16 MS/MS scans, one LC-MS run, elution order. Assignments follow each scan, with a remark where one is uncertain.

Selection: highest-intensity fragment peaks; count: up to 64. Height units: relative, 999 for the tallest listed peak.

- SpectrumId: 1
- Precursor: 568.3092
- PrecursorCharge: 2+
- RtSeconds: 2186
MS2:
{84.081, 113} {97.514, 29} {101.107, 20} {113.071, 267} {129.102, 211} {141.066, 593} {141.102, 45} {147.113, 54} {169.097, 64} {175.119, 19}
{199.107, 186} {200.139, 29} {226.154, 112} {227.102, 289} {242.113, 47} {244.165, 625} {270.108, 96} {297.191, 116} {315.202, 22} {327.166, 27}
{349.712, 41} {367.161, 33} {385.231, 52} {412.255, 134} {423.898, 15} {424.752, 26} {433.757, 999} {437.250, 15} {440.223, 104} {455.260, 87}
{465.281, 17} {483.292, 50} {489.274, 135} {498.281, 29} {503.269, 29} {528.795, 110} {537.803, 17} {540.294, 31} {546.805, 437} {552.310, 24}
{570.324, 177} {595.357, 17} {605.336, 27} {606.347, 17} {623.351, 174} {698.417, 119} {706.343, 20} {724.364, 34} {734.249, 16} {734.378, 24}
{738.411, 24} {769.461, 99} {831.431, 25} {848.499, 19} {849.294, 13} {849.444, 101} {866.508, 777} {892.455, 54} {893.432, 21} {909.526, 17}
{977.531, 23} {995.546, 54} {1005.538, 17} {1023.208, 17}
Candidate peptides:
1) (+43.01)-PEPAKSAPAPK 0.85
2) anything else 0.15
Mass error: +0.5 ppm; Bond coverage: 10 of 10; Precursor neutral mass: 1134.604 Da; Order not fixed by the main ion series: none
Assignments: 433.76: y9(2+), 866.51: y9, 244.17: y2, 141.07: b1, 227.10: internal EP, 113.07: a1, 129.10: y1-H2O, 199.11: internal EP-CO, 570.32: y6, 489.27: y10-H2O(2+), 412.26: y4, 698.42: y7, 297.19: y3-H2O, 84.08: K-NH3 immonium, 226.15: y2-H2O, 769.46: y8, 270.11: b2, 455.26: internal PAKSA, 169.10: internal PA, 147.11: y1, 995.55: y10, 892.46: b9, 385.23: y8(2+), 483.29: y5, 242.11: a2, 141.10: internal PA-CO, 349.71: y7(2+), 724.36: b7, 367.16: b3, 498.28: y10(2+), 200.14: internal AK, 327.17: b6(2+), 424.75: y9-H2O(2+), 552.31: y6-H2O, 977.53: y10-H2O, 315.20: y3, 706.34: b7-H2O, 101.11: K immonium, 848.50: y9-H2O

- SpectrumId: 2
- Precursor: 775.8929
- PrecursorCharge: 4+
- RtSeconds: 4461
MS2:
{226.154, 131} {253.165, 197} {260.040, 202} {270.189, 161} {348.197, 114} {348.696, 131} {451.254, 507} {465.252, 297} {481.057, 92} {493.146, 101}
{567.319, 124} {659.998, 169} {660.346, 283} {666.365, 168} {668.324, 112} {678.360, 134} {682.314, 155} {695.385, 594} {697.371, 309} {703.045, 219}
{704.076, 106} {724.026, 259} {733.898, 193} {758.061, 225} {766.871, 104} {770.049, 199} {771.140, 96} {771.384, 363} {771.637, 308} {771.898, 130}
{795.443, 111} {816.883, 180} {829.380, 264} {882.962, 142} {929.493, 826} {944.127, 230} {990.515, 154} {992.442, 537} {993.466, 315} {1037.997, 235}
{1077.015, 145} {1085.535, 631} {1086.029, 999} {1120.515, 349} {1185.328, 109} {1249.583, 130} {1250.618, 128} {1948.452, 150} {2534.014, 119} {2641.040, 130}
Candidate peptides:
1) LRPEAQPHPSAGPKPAESKQYFEQYSR picked at isotope +2 0.90
Bond coverage: 10 of 26; Organism: Homo sapiens; Precursor neutral mass: 3099.542 Da (M+2 peak); Order not fixed by the main ion series: L1-R2, P3-A5, P7-H8, P9-K14, P15-E17, S18-K19, E23-R27
Assignments: 1086.03: y19(2+) M+1, 929.49: b8, 1085.54: y19(2+), 695.39: b6, 992.44: y7, 1120.52: y8, 465.25: b8(2+), 660.35: b19(3+), 829.38: y6, 724.03: y19(3+), 703.05: b20(3+), 253.17: b2-NH3, 733.90: b14(2+), 816.88: y13(2+), 270.19: b2, 682.31: y5, 1077.02: y19-NH3(2+), 678.36: b6-NH3, 226.15: internal PK, 348.70: b6(2+) M+1, 567.32: b5, 348.20: b6(2+), 668.32: y10(2+), 771.14: precursor-NH3(4+)

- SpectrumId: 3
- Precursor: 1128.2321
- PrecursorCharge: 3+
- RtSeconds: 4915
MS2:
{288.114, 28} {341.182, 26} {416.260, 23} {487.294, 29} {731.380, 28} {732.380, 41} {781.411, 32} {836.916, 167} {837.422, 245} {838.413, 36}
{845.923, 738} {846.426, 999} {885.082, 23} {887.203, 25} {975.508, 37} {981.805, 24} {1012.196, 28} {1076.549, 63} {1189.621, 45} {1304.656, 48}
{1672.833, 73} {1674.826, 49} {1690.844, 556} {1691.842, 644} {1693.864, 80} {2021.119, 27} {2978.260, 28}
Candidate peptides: unassigned
Precursor neutral mass: 3381.674 Da

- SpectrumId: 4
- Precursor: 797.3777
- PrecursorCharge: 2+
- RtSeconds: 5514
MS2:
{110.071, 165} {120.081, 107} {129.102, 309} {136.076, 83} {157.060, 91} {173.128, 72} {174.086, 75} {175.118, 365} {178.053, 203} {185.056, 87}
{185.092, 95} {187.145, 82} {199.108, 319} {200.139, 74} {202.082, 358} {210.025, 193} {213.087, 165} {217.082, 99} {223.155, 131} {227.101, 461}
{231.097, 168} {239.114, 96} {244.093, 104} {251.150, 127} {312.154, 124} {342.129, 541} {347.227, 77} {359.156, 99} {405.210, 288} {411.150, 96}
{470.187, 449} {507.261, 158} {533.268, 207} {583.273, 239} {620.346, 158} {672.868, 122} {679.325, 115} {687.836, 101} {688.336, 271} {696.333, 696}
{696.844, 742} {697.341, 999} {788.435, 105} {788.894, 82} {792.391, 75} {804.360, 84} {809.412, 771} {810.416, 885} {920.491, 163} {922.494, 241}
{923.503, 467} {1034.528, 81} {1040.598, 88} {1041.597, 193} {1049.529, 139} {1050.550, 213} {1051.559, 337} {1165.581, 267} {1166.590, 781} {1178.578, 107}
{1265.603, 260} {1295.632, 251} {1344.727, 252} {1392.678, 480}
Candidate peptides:
1) SNPEDQ(+0.98)ILYQTER 0.90
Mass error: +5.7 ppm; Bond coverage: 10 of 12; Organism: Homo sapiens; Precursor neutral mass: 1592.741 Da; Order not fixed by the main ion series: S1-N2, T11-E12
Assignments: 697.34: internal PEDQ(+0.98)IL, 1166.59: y9, 809.41: y6, 696.84: y11(2+), 696.33: y5, 342.13: internal PED, 1392.68: y11, 227.10: internal PE, 175.12: y1, 202.08: b2, 1051.56: y8, 199.11: internal PE-CO, 405.21: y3, 688.34: y11-NH3(2+), 1295.63: y10, 922.49: y7, 533.27: y4, 231.10: internal TE, 213.09: internal TE-H2O, 687.84: y11-H2O(2+), 359.16: internal QTE, 411.15: b4-NH3, 185.06: b2-NH3, 136.08: Y immonium, 1034.53: y8-NH3, 174.09: a2, 792.39: y6-NH3

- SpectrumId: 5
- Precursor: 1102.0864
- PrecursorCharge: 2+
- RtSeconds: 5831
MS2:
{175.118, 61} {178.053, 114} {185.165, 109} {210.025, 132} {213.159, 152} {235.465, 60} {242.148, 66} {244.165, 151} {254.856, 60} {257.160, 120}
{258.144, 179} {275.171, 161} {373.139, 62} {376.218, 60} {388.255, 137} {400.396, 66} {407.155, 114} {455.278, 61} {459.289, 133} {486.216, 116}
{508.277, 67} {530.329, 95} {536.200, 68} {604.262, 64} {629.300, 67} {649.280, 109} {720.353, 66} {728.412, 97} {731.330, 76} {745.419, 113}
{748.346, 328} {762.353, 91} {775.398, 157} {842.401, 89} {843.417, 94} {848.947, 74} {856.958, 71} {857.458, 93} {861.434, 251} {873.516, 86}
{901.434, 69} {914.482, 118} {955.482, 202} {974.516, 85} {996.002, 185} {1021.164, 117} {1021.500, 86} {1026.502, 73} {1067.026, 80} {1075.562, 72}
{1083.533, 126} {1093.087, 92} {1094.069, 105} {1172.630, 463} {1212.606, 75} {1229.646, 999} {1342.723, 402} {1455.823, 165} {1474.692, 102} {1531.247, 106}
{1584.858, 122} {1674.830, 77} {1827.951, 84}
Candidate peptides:
1) LVYDQELLGPSDKSQAALQK 0.99
Mass error: +2.3 ppm; Bond coverage: 15 of 19; Organism: Homo sapiens; Precursor neutral mass: 2202.158 Da; Order not fixed by the main ion series: L1-V2, S11-D12, S14-Q15, Q19-K20
Assignments: 1229.65: y12, 1172.63: y11, 1342.72: y13, 748.35: b6, 861.43: b7, 996.00: y18(2+), 258.14: y2-NH3, 1455.82: y14, 275.17: y2, 213.16: b2, 388.26: y3, 459.29: y4, 1584.86: y15, 257.16: y2-H2O, 914.48: y17(2+), 486.22: internal DQEL, 407.16: internal YDQ, 745.42: y7, 185.17: a2, 728.41: y14(2+), 530.33: y5, 843.42: b7-H2O, 857.46: y16(2+) M+1, 1093.09: precursor-H2O(2+), 873.52: y8, 974.52: b8, 1827.95: y17, 731.33: b6-NH3, 1212.61: y12-NH3, 1075.56: y10, 856.96: y16(2+), 536.20: internal YDQE, 242.15: internal LQ, 720.35: a6, 376.22: b3

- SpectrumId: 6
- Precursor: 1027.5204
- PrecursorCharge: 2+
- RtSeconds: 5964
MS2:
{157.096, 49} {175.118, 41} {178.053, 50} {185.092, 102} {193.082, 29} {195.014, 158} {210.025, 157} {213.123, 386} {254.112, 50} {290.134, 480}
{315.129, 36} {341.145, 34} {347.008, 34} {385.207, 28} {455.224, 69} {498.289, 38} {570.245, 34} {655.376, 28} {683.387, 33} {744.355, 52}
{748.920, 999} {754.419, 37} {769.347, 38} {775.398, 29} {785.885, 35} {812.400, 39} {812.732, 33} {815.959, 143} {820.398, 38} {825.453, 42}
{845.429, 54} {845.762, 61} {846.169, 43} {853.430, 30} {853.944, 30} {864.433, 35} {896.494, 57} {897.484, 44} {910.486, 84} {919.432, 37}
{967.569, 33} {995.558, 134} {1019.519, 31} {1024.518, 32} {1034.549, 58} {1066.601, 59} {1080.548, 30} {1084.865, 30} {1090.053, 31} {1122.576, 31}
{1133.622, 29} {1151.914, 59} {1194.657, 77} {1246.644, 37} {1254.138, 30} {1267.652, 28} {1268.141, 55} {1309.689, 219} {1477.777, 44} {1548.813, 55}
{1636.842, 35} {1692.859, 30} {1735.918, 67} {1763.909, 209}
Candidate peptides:
1) EARAAALAAAVAQDPAASGAPSS picked at isotope +1 0.99
Bond coverage: 13 of 22; Organism: Homo sapiens; Precursor neutral mass: 2053.026 Da (M+1 peak); Order not fixed by the main ion series: E1-L7, P15-A16, S18-G19
Assignments: 290.13: y3, 1309.69: b14, 1763.91: b20, 995.56: b11, 1194.66: b13, 455.22: internal PAASGA, 1735.92: a20, 1066.60: b12, 896.49: b10, 1548.81: b17, 744.36: y9, 1477.78: b16, 825.45: b9, 498.29: b11(2+), 754.42: b8, 315.13: internal AQD, 341.15: internal QDP, 967.57: a11, 683.39: b7, 1692.86: b19, 193.08: y2

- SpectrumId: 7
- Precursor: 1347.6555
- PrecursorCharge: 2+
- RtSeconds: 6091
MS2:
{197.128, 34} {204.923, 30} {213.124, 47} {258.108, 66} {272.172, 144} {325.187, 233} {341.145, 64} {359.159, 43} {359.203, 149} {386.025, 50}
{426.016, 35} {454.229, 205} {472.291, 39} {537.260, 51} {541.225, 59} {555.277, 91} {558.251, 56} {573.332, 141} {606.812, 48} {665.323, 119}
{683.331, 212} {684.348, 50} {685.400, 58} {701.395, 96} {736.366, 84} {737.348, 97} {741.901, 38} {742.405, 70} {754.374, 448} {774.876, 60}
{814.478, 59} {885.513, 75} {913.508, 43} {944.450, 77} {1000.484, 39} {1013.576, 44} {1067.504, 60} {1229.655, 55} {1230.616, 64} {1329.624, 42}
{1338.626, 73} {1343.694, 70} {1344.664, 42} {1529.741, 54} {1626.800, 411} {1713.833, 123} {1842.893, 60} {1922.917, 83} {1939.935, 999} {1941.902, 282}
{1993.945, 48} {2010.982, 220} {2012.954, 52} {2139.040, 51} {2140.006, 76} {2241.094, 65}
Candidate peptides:
1) PVQETQAPESPGENSEQALQTLSPR picked at isotope +1 0.99
Bond coverage: 20 of 24; Organism: Homo sapiens; Precursor neutral mass: 2693.296 Da (M+1 peak); Order not fixed by the main ion series: P1-V2, G12-E13, S15-E16, P24-R25
Assignments: 1939.94: y18, 754.37: b7, 1626.80: y15, 325.19: b3, 2010.98: y19, 683.33: b6, 454.23: b4, 359.20: y3, 272.17: y2, 573.33: y5, 1713.83: y16, 665.32: b6-H2O, 737.35: b7-NH3, 701.40: y6, 555.28: b5, 736.37: b7-H2O, 1922.92: y18-NH3, 885.51: y8, 1338.63: precursor-NH3(2+), 1343.69: y12, 258.11: internal QE, 341.15: internal QET-H2O, 1067.50: b10, 1842.89: y17, 814.48: y7, 1229.66: y11, 1529.74: y14, 2139.04: y20, 537.26: b5-H2O, 1993.95: y19-NH3, 1013.58: y9, 359.16: internal QET, 472.29: y4, 197.13: b2

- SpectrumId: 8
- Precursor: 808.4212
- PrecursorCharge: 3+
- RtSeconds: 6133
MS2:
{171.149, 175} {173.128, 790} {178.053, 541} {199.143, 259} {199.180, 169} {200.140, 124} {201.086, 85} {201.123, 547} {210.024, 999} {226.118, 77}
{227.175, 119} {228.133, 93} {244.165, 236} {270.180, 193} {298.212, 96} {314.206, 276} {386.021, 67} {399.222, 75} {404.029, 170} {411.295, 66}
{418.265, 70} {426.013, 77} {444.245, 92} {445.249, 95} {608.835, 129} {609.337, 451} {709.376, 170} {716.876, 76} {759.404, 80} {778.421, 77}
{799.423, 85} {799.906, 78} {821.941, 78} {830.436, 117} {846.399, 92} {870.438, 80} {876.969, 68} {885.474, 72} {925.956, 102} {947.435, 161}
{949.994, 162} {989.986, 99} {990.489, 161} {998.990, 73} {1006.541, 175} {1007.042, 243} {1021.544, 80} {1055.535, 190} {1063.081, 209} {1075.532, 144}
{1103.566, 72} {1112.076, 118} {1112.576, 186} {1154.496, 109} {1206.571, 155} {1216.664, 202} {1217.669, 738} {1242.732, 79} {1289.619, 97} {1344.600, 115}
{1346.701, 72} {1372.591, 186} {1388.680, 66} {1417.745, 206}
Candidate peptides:
1) TVIIEQSWGS(+79.97)PKVTKDGVTVAK 0.65
2) TVIIEQS(+79.97)WGSPKVTKDGVTVAK 0.15
3) TVIIEQSWGSPKVT(+79.97)KDGVTVAK 0.05
4) anything else 0.15
Positional isomers that this scan does not fully resolve.
Precursor neutral mass: 2422.242 Da
Assignments under the best match: 173.13: a2, 201.12: b2, 314.21: b3, 1007.04: y19-H3PO4(2+) M+1, 1063.08: y20-H3PO4(2+), 1055.54: y19(2+), 1112.58: y20(2+) M+1, 1006.54: y19-H3PO4(2+), 949.99: y18-H3PO4(2+), 990.49: y18-H2O(2+) M+1, 200.14: y2-H2O, 1112.08: y20(2+), 925.96: y17-NH3(2+), 989.99: y18-H2O(2+), 444.25: internal VTKD, 870.44: y16(2+), 1242.73: y12, 998.99: y18(2+), 1103.57: b20(2+), 885.47: y17-H3PO4(2+), 418.27: y4

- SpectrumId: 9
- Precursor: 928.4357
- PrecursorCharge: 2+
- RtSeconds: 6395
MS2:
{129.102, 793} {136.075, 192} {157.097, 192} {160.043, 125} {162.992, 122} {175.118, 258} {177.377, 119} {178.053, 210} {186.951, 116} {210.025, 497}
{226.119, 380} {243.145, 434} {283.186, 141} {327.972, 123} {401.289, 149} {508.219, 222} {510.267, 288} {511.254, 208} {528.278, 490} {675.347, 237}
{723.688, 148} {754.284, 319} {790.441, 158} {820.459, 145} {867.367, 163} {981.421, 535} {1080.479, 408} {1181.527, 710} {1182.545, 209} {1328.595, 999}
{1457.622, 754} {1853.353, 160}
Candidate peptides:
1) GVNKEFTVNIMDTCER 0.99
Mass error: -1.9 ppm; Bond coverage: 10 of 15; Precursor neutral mass: 1854.857 Da; Order not fixed by the main ion series: G1-V2, N3-K4, M11-D12, T13-E15
Assignments: 1328.60: y11, 129.10: a2, 1457.62: y12, 1181.53: y10, 981.42: y8, 528.28: b5, 243.15: a3, 1080.48: y9, 754.28: y6, 510.27: b5-H2O, 175.12: y1, 675.35: b6, 508.22: y4, 511.25: b5-NH3, 157.10: b2, 867.37: y7

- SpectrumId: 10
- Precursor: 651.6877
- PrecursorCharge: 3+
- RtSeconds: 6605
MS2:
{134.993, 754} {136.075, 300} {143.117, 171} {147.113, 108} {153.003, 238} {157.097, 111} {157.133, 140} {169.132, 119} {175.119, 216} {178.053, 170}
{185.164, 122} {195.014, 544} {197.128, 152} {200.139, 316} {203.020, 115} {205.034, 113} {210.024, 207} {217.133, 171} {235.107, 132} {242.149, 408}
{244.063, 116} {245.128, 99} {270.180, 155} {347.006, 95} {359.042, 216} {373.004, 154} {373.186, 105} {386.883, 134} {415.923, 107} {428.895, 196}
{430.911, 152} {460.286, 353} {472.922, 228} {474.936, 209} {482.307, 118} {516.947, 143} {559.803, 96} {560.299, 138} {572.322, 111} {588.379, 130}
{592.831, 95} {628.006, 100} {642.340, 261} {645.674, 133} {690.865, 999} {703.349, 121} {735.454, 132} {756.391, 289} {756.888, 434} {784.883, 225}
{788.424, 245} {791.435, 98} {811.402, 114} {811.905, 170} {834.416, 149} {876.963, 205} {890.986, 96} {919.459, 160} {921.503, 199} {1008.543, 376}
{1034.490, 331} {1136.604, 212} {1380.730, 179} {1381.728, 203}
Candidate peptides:
1) AKLQMPFQSGEFKALTR picked at isotope +1 0.99
Bond coverage: 11 of 16; Organism: Homo sapiens; Precursor neutral mass: 1952.041 Da (M+1 peak); Order not fixed by the main ion series: A1-K2, L3-Q4, G10-E11, A14-T16
Assignments: 690.87: y12(2+), 756.89: y13(2+) M+1, 1008.54: y9, 460.29: y4, 200.14: b2, 756.39: y13(2+), 642.34: y11(2+), 175.12: y1, 1136.60: y10, 876.96: y15(2+), 1381.73: y12 M+1, 921.50: y8, 1380.73: y12, 811.91: y14-NH3(2+), 560.30: y10-NH3(2+), 645.67: precursor-NH3(3+), 735.45: y6, 588.38: y5, 811.40: y14-H2O(2+), 572.32: b5, 373.19: internal PFQ, 559.80: y10-H2O(2+)

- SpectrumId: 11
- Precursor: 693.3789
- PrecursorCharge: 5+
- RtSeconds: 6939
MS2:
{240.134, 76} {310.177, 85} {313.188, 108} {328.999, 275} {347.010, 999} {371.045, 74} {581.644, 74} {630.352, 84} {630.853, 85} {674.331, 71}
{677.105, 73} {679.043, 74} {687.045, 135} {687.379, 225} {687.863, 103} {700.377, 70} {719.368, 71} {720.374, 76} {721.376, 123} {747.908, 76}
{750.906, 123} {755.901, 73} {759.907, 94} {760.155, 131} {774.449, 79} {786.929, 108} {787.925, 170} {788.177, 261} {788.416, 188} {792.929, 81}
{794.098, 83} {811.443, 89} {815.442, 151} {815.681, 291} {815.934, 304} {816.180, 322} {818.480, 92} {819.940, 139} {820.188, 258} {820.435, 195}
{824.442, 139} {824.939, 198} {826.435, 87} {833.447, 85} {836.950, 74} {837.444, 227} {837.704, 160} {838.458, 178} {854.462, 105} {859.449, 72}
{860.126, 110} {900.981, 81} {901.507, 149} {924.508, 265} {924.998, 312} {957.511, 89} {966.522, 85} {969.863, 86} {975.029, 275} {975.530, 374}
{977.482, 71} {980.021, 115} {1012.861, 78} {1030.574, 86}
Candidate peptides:
1) LAQLEEAKQASIQHIQNAIDTEKSQQALVQK picked at isotope +2 0.85
2) anything else 0.15
Bond coverage: 8 of 30; Organism: Homo sapiens; Precursor neutral mass: 3461.858 Da (M+2 peak); Order not fixed by the main ion series: L1-Q3, L4-K8, Q9-H14, N17-I19, T21-K23, S24-K31
Assignments: 837.44: y15(2+) M+1, 901.51: y8, 860.13: y23(3+), 313.19: b3, 687.86: y12(2+), 957.51: y17(2+), 630.85: y11(2+) M+1, 630.35: y11(2+), 900.98: y16(2+), 836.95: y15(2+)

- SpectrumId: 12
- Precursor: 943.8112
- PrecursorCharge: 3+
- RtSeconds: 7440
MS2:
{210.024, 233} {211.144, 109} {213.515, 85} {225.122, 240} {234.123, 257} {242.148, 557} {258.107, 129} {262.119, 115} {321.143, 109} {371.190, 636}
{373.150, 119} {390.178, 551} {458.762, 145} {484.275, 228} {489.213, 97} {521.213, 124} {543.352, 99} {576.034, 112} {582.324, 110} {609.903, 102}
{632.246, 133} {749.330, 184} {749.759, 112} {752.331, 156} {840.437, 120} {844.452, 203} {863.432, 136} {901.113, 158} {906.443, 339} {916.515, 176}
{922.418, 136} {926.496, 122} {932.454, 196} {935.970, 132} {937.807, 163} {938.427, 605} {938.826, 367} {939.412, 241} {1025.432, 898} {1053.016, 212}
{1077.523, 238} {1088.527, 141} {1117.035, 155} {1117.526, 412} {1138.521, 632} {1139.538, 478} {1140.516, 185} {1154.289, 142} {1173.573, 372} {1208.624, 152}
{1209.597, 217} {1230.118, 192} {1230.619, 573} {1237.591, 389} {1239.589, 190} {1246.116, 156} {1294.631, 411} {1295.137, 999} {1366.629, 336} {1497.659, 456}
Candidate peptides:
1) IQEIIEQLDVTTSEYEKEKLNER + a sodium ion in place of a proton (+21.982 Da) (site open) 0.40
2) anything else 0.60
Precursor neutral mass: 2828.412 Da
Assignments: 1295.14: y21(2+) M+1, 371.19: b3, 242.15: b2, 1294.63: y21(2+), 1173.57: y19(2+), 225.12: b2-NH3, 484.28: b4, 1230.12: y20(2+), 916.52: y7, 937.81: precursor-H2O(3+), 1117.04: y18(2+), 1208.62: y9, 458.76: y7(2+), 863.43: y14(2+)

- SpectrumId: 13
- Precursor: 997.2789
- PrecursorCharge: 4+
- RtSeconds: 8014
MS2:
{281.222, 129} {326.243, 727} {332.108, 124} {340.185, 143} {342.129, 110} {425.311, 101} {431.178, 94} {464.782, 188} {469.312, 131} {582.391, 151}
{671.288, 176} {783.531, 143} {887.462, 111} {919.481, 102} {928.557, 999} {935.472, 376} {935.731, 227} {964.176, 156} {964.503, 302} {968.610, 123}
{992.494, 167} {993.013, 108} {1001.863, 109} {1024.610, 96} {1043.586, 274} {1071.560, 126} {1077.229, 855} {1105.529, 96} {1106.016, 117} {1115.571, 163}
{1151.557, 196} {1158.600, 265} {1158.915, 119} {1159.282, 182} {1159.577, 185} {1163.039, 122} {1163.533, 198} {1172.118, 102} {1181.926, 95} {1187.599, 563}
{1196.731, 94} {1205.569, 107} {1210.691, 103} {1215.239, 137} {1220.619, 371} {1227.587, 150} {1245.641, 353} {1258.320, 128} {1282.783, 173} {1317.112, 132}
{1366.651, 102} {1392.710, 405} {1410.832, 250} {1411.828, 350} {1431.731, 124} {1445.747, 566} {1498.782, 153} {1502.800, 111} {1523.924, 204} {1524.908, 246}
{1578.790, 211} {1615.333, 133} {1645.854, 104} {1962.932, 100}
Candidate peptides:
1) VLIVSEDPELPYMRPPLSKELWFSDDPNVTKTLR picked at isotope +1 0.90
Bond coverage: 14 of 33; Organism: Homo sapiens; Precursor neutral mass: 3985.086 Da (M+1 peak); Order not fixed by the main ion series: V1-L2, S5-E6, P8-E9, P11-R14, P15-L21, P27-R34
Assignments: 928.56: y8, 1077.23: y27(3+), 326.24: b3, 1445.75: y24(2+), 1187.60: y30(3+), 1392.71: y12, 1220.62: y31(3+), 1245.64: y11, 964.50: b9-H2O, 1043.59: y9, 1158.60: y10, 1578.79: y13, 464.78: y8(2+), 1115.57: y28(3+), 964.18: y24(3+), 340.19: internal PEL, 1615.33: y27(2+), 1258.32: y32(3+), 332.11: internal SED, 342.13: internal EDP, 1001.86: y25(3+), 1172.12: y20(2+), 425.31: b4, 431.18: internal VSED

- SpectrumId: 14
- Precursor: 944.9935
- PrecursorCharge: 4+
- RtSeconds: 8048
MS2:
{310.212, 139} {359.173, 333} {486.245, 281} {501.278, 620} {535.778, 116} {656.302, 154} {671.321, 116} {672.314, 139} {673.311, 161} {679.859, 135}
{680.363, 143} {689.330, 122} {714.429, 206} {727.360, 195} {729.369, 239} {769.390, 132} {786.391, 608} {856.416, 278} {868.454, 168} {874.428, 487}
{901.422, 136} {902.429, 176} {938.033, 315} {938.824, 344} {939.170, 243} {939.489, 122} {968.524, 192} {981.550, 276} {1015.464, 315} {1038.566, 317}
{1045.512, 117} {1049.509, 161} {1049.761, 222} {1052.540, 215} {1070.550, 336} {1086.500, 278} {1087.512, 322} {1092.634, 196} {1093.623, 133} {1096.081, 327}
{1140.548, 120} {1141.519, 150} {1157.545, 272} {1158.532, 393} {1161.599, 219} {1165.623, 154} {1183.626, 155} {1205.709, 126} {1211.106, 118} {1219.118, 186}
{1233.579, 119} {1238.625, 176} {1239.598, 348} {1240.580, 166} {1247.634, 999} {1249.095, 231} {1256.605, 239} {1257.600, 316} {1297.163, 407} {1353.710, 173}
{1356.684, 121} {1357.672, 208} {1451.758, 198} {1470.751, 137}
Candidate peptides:
1) QLSPTEAFPVLVGDMDNSGSLNAQVIHQLGPGLRSK picked at isotope +1 0.90
Bond coverage: 14 of 35; Organism: Homo sapiens; Precursor neutral mass: 3775.945 Da (M+1 peak); Order not fixed by the main ion series: Q1-A7, P9-V10, G19-V25, H27-L29, G30-K36
Assignments: 1247.63: y24(2+), 874.43: b8, 1297.16: y25(2+), 1070.55: b10, 1096.08: y21(2+), 1038.57: y20(2+), 938.03: y18(2+), 856.42: b8-H2O, 981.55: y19(2+), 1161.60: y22(2+), 1052.54: b10-H2O, 714.43: y7, 1451.76: y28(2+), 1092.63: y10, 727.36: b7, 1219.12: y23(2+), 1238.63: y24-H2O(2+), 1353.71: y26(2+), 1183.63: b11, 1165.62: b11-H2O, 310.21: internal PVL, 1205.71: y11

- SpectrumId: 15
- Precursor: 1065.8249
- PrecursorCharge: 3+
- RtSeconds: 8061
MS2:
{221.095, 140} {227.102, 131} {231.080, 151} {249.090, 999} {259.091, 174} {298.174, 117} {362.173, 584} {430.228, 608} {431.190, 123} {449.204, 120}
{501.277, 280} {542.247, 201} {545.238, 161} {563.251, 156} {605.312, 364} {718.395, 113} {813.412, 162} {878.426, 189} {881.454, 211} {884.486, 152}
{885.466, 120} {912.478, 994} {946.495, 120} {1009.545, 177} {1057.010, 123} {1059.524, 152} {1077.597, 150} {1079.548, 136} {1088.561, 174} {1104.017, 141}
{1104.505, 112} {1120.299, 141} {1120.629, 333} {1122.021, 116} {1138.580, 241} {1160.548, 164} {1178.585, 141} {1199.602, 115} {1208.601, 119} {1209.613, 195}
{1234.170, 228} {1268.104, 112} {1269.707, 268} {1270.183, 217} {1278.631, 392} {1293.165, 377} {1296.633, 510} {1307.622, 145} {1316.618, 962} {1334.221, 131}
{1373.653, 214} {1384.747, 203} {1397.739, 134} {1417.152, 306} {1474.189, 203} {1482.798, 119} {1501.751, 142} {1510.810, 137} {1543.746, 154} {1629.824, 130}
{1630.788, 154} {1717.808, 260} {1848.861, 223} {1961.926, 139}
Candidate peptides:
1) M(+15.99)TLSNPSELDELMSEEAYEKYIKSIEE picked at isotope +1 0.99
Bond coverage: 16 of 26; Organism: Homo sapiens; Precursor neutral mass: 3194.453 Da (M+1 peak); Order not fixed by the main ion series: M1-T2, S7-D10, E16-Y18, K23-E27
Assignments: 249.09: b2, 1316.62: y22(2+), 362.17: b3, 605.31: y5, 1417.15: y24(2+), 1717.81: y14, 1138.58: y9, 1848.86: y15, 1373.65: y23(2+), 881.45: y7, 542.25: internal PSELD, 1009.55: y8, 259.09: y2-H2O, 545.24: b5-H2O, 563.25: b5, 1630.79: y13, 231.08: b2-H2O, 1307.62: y22-H2O(2+), 1501.75: y12, 221.10: a2, 1961.93: y16, 431.19: b4-H2O, 449.20: b4, 298.17: b3-CH4SO, 718.40: y6, 1268.10: y21(2+), 1104.51: b10

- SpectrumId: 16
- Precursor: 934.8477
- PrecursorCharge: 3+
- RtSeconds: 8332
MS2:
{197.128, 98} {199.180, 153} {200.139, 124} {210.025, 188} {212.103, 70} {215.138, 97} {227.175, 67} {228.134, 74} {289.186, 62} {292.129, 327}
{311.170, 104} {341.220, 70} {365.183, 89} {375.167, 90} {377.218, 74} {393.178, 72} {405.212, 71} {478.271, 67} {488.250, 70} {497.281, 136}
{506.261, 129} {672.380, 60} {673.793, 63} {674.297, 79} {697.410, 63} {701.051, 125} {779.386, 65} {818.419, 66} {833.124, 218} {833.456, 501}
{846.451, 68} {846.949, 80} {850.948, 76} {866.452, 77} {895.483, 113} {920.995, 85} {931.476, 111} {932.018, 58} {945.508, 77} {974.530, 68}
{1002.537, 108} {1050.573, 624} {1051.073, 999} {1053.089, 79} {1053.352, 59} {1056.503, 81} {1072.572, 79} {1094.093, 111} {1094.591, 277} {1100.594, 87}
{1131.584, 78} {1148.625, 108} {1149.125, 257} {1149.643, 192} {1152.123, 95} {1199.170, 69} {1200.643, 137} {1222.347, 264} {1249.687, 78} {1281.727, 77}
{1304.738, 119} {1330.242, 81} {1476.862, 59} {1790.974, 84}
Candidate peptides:
1) AGYITPVPGGVGPMTVAMLMKNTIIAAK picked at isotope +1 0.85
2) anything else 0.15
Bond coverage: 8 of 27; Precursor neutral mass: 2801.521 Da (M+1 peak); Order not fixed by the main ion series: A1-Y3, P6-V7, P8-V11, G12-V16, A17-I24, A26-K28
Assignments: 1051.07: y21(2+) M+1, 1050.57: y21(2+), 292.13: b3, 1149.13: y23(2+) M+1, 1200.64: b24(2+), 506.26: b5, 200.14: y2-H2O, 1304.74: y12, 895.48: y17(2+), 1148.63: y23(2+), 311.17: internal VPGG, 377.22: a4, 405.21: b4, 212.10: internal PGG, 488.25: b5-H2O, 1199.17: y24(2+), 289.19: y3

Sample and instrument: Species listed for the study: Homo sapiens and Mus musculus. Digested with trypsin. The experiment used Q Exactive as its mass spectrometer.